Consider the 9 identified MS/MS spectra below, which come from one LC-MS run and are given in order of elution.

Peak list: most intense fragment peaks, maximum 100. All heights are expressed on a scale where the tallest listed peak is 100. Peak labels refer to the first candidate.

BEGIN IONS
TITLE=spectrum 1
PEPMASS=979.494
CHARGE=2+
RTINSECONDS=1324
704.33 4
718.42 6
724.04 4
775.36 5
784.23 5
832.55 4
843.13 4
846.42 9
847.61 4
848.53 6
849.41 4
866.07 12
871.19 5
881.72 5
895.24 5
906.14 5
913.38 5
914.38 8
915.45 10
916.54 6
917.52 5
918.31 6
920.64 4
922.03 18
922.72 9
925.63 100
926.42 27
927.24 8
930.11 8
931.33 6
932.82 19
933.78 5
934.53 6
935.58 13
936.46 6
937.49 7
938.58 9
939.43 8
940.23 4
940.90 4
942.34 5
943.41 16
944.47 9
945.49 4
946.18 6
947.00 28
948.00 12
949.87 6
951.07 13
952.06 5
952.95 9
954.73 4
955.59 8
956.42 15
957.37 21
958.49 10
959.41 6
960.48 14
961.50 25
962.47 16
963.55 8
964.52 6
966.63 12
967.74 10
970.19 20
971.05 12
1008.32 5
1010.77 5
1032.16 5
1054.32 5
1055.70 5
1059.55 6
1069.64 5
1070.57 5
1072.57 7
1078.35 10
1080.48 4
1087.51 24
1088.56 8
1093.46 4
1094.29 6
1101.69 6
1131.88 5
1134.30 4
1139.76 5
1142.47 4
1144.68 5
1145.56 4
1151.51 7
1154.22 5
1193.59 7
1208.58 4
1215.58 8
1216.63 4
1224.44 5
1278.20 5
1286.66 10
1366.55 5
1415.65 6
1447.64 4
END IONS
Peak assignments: y6 at 718.42; y7 +Q at 846.42; y9 +LQ at 1087.51; y10 +K at 1215.58; y11 +A at 1286.66; y12 +E at 1415.65; y15^2 +EAD at 866.07; y8-NH3 at 957.37; y8-H2O or a9 at 956.42; y7+i at 847.61; y8-NH3+i at 958.49; y9+i at 1088.56; y10+i at 1216.63
Plausible peptides:
1. VQEADEAKLQQTEAELR - 0.99
Cleavages seen: 7 of 16; From protein: Valine--tRNA ligase (VARS1, F6UXK2)

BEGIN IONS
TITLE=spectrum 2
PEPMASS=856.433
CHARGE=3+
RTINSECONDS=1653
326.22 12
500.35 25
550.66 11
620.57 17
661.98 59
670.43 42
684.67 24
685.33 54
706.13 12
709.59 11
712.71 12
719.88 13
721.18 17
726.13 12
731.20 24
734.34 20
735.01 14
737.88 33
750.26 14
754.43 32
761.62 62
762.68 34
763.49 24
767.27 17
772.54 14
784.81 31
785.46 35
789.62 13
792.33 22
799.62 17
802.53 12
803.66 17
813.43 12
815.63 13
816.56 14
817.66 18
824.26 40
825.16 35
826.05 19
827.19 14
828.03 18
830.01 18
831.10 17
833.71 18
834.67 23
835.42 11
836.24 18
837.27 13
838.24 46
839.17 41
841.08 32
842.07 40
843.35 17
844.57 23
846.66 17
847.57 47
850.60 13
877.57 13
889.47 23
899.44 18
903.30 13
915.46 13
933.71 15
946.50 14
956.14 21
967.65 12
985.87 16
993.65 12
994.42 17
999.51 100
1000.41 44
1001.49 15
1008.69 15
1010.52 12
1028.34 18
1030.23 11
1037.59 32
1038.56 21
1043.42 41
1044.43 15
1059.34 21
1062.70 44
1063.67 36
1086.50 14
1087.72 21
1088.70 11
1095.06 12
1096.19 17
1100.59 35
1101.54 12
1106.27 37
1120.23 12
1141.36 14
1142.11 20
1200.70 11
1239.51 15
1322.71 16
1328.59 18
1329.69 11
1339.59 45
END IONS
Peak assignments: y8 at 999.51; y9 +T at 1100.59; y11 +EV at 1328.59; y16^2 at 956.14; y17^2 +Y at 1037.59; y18^2 +H at 1106.27; y18^3 at 737.88; y19^3 +A at 761.62; b7 at 915.46; b8 +Q at 1043.42; b10 +PV at 1239.51; b10^2 at 620.57; b12^2 +EV at 734.34; b13^2 +T at 784.81; b14^2 +P at 833.71; prec-H2O^3 at 850.60; y8+i at 1000.41; b8+i at 1044.43; y9+i at 1101.54; y11+i at 1329.69
Plausible peptides:
1. VWAHYEEQPVEVTPVLEEKER - 0.99
Cleavages seen: 10 of 20; From protein: Staphylococcal nuclease domain-containing protein (SND1, F6PZ47)

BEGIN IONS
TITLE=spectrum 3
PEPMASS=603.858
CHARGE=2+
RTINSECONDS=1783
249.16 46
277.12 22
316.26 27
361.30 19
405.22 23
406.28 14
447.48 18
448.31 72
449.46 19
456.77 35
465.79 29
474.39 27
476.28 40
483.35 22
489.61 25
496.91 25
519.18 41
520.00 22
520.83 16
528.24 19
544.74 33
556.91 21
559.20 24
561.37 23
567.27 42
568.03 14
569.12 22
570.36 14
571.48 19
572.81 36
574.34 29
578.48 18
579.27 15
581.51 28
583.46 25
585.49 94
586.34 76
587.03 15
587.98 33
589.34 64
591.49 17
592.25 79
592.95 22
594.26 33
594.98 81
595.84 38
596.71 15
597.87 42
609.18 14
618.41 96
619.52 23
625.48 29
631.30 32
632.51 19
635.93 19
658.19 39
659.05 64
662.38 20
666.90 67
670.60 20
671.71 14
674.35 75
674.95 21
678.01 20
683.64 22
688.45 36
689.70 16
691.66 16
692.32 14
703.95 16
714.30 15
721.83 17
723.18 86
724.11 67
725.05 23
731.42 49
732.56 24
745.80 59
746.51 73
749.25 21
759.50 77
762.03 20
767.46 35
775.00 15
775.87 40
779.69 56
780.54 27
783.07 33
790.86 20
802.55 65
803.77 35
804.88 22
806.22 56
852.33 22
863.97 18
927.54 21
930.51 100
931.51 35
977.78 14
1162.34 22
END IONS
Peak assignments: y3 +TLK at 361.30; y4 +S at 448.31; y6 +VA at 618.41; y7 +I at 731.42; y8 +A at 802.55; y9 +Q at 930.51; y9^2 at 465.79; b2 +YI at 277.12; b3 +Q at 405.22; b4 +A at 476.28; b5 +I at 589.34; b6 +V at 688.45; b7 +A at 759.50; a2 at 249.16; prec-H2O^2 at 594.98; y4+i at 449.46; y6+i at 619.52; y7+i at 732.56; y9+i at 931.51
Plausible peptides:
1. YIQAIVASTLK - 0.99
Cleavages seen: 7 of 10; From protein: Aldehyde oxidase 1 (LOC100146833, F7CE68)

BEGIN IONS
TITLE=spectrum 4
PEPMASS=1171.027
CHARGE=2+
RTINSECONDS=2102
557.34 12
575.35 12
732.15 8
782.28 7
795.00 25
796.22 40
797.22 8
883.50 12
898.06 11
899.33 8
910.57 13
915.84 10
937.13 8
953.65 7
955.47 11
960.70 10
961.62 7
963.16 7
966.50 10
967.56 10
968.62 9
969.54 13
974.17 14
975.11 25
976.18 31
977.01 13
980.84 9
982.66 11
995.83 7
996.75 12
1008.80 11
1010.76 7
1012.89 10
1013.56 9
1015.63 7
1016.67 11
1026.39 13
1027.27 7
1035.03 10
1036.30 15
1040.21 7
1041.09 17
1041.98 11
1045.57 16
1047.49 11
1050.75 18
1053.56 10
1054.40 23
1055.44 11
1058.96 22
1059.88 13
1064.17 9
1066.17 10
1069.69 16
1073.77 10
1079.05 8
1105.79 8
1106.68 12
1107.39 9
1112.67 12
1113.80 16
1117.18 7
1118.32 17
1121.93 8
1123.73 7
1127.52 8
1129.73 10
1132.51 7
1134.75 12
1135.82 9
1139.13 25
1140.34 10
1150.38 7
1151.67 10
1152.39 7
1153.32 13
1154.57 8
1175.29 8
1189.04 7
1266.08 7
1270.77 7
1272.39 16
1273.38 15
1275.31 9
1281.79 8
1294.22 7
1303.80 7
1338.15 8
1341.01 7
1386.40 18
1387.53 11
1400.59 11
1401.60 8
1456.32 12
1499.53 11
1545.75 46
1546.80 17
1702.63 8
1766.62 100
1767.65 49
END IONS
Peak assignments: y6 at 796.22; y9 +HEI at 1175.29; y10 +P at 1272.39; y11 +N at 1386.40; y12 +L at 1499.53; y15 +PGI at 1766.62; b5 at 575.35; b9 at 955.47; b10 +N at 1069.69; b12 +PH at 1303.80; b14 +EI at 1545.75; b5-H2O at 557.34; y6+i at 797.22; y10+i at 1273.38; y11+i at 1387.53; b14+i at 1546.80; y15+i at 1767.65
Plausible peptides:
1. LQM[Oxidation]SVPGILNPHEIPEEM[Oxidation]C[Carbamidomethyl]D - 0.90
Cleavages seen: 7 of 19

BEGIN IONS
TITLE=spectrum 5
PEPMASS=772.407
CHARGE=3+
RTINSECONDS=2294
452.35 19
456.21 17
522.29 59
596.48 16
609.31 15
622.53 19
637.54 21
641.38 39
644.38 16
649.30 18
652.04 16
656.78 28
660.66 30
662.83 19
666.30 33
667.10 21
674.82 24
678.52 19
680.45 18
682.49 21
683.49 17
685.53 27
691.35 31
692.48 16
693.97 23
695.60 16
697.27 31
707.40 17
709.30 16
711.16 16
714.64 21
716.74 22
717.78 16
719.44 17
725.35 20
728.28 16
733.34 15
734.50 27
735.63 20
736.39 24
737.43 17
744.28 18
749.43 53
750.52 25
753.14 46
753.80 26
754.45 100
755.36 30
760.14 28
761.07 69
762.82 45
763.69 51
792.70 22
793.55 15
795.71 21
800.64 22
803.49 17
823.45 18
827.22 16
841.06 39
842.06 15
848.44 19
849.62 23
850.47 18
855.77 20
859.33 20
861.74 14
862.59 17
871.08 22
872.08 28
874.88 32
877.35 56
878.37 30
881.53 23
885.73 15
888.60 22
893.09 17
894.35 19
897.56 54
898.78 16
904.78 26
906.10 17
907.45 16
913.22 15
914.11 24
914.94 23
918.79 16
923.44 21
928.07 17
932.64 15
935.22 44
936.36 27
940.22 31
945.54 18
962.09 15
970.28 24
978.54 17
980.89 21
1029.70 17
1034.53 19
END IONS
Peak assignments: y4 at 522.29; y6 +NI at 749.43; y7 +V at 848.44; y9 +VS at 1034.53; y12^2 +EIL at 695.60; y16^2 at 893.09; y19^2 +SAD at 1029.70; b6 at 644.38; b12^2 at 641.38; b13^2 +V at 691.35; b14^2 +S at 734.50; b16^2 +VN at 841.06; b17^2 +I at 897.56; y6+i at 750.52
Plausible peptides:
1. C[Carbamidomethyl]PSADLKPGEILVSVNIPYSR - 0.99
Cleavages seen: 10 of 20

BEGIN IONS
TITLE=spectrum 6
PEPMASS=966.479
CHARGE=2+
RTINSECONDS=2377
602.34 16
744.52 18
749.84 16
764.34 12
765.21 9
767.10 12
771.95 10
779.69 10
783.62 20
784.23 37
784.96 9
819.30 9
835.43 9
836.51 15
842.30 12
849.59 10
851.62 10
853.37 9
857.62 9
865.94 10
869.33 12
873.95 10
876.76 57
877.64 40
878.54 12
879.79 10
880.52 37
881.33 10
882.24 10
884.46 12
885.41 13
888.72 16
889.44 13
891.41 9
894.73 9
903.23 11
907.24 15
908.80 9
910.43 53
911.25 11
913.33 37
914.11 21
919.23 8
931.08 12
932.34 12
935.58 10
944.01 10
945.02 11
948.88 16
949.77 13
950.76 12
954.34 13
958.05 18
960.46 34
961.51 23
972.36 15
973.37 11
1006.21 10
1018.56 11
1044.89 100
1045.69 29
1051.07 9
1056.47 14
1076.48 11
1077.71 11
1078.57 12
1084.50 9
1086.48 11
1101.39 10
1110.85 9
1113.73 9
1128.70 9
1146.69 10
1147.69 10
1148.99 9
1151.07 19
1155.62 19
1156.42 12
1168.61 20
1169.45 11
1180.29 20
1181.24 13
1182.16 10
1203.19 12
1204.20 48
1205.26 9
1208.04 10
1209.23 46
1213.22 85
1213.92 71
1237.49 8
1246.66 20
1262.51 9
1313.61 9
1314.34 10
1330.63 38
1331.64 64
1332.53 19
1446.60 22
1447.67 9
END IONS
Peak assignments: y7 at 764.34; y9 +PV at 960.46; y10 +W at 1146.69; y12 +PS at 1330.63; b10 at 972.36; b12 +PV at 1168.61; b10-H2O at 954.34; b13-H2O at 1237.49; b7 or y5-H2O at 602.34; y9+i at 961.51; b10+i at 973.37; b12+i at 1169.45
Plausible peptides:
1. GVASTADPSWPVSGSSWLK - 0.90
Cleavages seen: 4 of 18; From protein: Lactase/phlorizin hydrolase (LCT, F7A389)

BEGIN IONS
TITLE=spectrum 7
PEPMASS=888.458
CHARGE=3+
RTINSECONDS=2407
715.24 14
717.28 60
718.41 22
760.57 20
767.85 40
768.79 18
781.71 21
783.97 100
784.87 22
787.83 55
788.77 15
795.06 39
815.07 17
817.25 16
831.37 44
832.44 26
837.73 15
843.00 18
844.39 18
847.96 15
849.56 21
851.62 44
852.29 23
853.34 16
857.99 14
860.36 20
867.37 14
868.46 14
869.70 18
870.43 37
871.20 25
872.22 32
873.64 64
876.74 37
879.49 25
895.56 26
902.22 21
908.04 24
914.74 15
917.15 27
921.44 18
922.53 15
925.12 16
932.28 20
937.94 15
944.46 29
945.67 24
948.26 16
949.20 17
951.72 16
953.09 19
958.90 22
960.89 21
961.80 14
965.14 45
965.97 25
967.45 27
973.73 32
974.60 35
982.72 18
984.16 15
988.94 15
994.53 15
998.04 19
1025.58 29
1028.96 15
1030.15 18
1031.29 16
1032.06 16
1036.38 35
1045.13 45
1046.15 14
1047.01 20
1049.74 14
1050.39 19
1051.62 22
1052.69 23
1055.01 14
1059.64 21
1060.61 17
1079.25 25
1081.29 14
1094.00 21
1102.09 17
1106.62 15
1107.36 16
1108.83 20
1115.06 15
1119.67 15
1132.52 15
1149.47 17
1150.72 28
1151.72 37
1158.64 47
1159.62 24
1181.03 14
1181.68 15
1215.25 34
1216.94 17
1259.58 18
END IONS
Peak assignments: y7 at 717.28; y8 +N at 831.37; y9 +L at 944.46; y12 +DLS at 1259.58; y22^2 at 1158.64; y23^2 +I at 1215.25; b14^2 at 760.57; b17^2 +LSL at 917.15; y7+i at 718.41; y8+i at 832.44
Plausible peptides:
1. SM[Oxidation]IASTAITVHYLDLSLNPSGEVTK - 0.90
Cleavages seen: 7 of 24; From protein: CD166 antigen (ALCAM, A0A9L0TGI1)

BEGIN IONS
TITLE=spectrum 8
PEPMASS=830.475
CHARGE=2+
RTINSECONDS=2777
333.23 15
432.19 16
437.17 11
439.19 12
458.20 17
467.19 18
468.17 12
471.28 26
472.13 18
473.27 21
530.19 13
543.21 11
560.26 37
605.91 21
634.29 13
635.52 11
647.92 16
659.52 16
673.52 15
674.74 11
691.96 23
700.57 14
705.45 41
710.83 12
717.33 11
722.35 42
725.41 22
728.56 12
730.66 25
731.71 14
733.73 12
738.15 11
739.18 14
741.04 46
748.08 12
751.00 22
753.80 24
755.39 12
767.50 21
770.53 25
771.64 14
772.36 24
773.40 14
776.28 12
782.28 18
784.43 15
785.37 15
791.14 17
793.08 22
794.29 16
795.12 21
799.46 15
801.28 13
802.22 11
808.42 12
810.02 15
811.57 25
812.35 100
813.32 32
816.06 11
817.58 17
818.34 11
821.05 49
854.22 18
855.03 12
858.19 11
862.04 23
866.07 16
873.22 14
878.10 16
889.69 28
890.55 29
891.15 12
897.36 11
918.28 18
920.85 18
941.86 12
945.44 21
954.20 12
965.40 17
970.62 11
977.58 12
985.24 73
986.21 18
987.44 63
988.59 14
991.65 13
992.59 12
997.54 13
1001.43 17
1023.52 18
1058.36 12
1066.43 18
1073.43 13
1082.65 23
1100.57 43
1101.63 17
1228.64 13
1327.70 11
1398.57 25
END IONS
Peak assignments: y3 +ASR at 333.23; y4 +V at 432.19; y7 +LVQ at 772.36; y9 +SQ at 987.44; y10 +I at 1100.57; y13^2 +PVL at 705.45; b9 at 1001.43; b11 +VQ at 1228.64; b12 +V at 1327.70; y7-NH3 at 755.39; y5-NH3 or b5-NH3 at 543.21; y5 or b5 at 560.26; prec-H2O^2 at 821.05; y7+i at 773.40; y9+i at 988.59; y10+i at 1101.63
Plausible peptides:
1. YSPVLISQLVQVASR - 0.99
Cleavages seen: 7 of 14; From protein: Protein transport protein sec16 (SEC16A, F7E1L2)

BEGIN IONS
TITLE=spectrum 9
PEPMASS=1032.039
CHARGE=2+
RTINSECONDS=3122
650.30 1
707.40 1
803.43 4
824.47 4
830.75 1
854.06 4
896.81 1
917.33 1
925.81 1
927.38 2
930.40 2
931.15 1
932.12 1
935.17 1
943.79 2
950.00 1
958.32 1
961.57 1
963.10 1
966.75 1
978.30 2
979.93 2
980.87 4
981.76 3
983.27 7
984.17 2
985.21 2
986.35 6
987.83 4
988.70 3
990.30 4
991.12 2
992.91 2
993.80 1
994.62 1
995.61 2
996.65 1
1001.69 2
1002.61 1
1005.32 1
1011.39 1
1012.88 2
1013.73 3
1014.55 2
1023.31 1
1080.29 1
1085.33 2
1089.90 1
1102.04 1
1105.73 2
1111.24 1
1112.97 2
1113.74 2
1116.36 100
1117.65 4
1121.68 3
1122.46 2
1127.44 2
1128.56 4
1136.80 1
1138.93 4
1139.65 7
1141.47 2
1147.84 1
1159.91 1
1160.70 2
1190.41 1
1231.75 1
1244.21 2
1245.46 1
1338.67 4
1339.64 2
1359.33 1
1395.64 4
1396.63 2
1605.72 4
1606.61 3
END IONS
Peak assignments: y10 at 1128.56; y12 +PL at 1338.67; y13 +G at 1395.64; y15 +PI at 1605.72; y15^2 at 803.43; y16^2 +T at 854.06; b12 at 1105.73; y12+i at 1339.64; y13+i at 1396.63; y15+i at 1606.61
Plausible peptides:
1. GIGETPIGPLGISYLDDFAK - 0.90
Cleavages seen: 6 of 19

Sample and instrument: Organism of origin: Equus caballus. The study characterizes oxytocinase (LNPEP) and oxytocin (OXT) in mares across reproductive states and tissues. For LC-MS/MS, SDS-PAGE gel bands at the expected molecular weights of LNPEP (about 115-150 kDa) and OXT (about 10-17 kDa) were excised from equine tissue extracts to confirm protein identity. Tissue homogenized in RIPA buffer, SDS-PAGE, gel bands excised, in-gel trypsin digestion; nanoLC on PepMap C18 with a 60 min gradient, Orbitrap Fusion positive mode, DDA with CID ion-trap MS/MS. The protein sample was treated with trypsin for digestion. The peptides were measured on Orbitrap Fusion. Expect fragment mass errors of up to 0.5 m/z.